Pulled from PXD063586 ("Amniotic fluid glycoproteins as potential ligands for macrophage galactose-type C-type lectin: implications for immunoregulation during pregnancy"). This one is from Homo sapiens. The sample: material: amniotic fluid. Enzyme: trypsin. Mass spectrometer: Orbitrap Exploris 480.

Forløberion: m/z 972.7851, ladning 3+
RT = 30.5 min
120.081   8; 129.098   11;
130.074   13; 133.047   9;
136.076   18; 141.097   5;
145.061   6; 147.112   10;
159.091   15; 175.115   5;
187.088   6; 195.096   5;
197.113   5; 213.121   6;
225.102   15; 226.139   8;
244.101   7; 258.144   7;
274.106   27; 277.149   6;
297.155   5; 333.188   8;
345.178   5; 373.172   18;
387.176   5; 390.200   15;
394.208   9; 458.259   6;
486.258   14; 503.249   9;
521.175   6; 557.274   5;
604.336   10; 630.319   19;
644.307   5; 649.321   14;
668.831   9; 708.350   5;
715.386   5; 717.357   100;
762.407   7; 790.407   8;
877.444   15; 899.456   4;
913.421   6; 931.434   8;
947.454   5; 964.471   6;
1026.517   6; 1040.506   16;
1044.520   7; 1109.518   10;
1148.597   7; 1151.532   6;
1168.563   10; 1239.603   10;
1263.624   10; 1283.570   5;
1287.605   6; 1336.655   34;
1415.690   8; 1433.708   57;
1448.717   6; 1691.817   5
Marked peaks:
y1 +K 147.11
y3 +NE 390.20
y5 +TI 604.34
y6 +W 790.41
y7 +S 877.44
y8 +Y 1040.51
y9 +Q 1168.56
y10 +A 1239.60
y11 +P 1336.66
y11++ 668.83
y12 +P 1433.71
y12++ 717.36
b2 +SG 145.06
b3 +E 274.11
b4 +V 373.17
b5 +L 486.26
b6 +Y 649.32
b7 +L 762.41
y2-H2O 258.14
y3-NH3++ 187.09
y9-NH3 1151.53
y12-H2O 1415.69
y12-H2O++ 708.35
a4 345.18
a5 458.26
int. PAQ 297.16
int. PPAQ 394.21
int. PPAQY 557.27
int. PPAQYS 644.31
Imm-Y 136.08
Imm-W 159.09
Rank 1: SGEVLYLSC(+57.02)SADSNPPAQYSWTINEK
Assignment confidence: secure, 99%
Lower-ranked matches: -
Theoretical neutral mass: 2915.3284 Da
Precursor error: +1.8 ppm
Intensity explained: 66%
Bonds covered: 16 of 25
Protein match: Pregnancy-specific beta-1-glycoprotein 1 (PSG1, P11464)
Location: 346-371
Observed mass: 2915.333 Da